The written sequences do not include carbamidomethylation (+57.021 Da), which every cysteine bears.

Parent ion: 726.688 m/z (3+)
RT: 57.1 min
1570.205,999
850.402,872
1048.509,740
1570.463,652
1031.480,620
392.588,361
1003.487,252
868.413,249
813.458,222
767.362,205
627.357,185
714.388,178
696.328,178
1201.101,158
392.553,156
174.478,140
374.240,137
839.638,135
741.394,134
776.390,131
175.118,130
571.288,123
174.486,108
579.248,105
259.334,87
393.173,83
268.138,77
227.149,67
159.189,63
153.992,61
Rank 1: [-17.0265]-QRELADATYVGSQCELNLK
P(correct): 90%
Mods: cyclisation to pyroglutamate on the N-terminus | Formula: C92H148N26O33S
Matched peaks:
1570.205,999 <none>
850.402,872 <b8-H2O+>
1048.509,740 <y9+>
1570.463,652 <none>
1031.480,620 <b9+>
392.588,361 <none>
1003.487,252 <a9+>
868.413,249 <b8+>
813.458,222 <none>
767.362,205 <b7+>
627.357,185 <none>
714.388,178 <none>
696.328,178 <b6+>
1201.101,158 <none>
392.553,156 <none>
174.478,140 <none>
374.240,137 <y3+>
839.638,135 <none>
741.394,134 <none>
776.390,131 <y6+>
175.118,130 <none>
571.288,123 <none>
174.486,108 <none>
579.248,105 <none>
259.334,87 <none>
393.173,83 <none>
268.138,77 <b2+>
227.149,67 <none>
159.189,63 <none>
153.992,61 <none>

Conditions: The sample was obtained from Schistosoma mansoni. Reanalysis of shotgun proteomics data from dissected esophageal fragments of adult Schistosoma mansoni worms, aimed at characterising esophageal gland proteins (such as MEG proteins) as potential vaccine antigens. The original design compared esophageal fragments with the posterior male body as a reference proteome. Conditions of this sample: material: esophageal fragment of adult worm; time: adult, 45 days after mouse infection. Proteins were digested with trypsin. Data were collected on Q Exactive HF.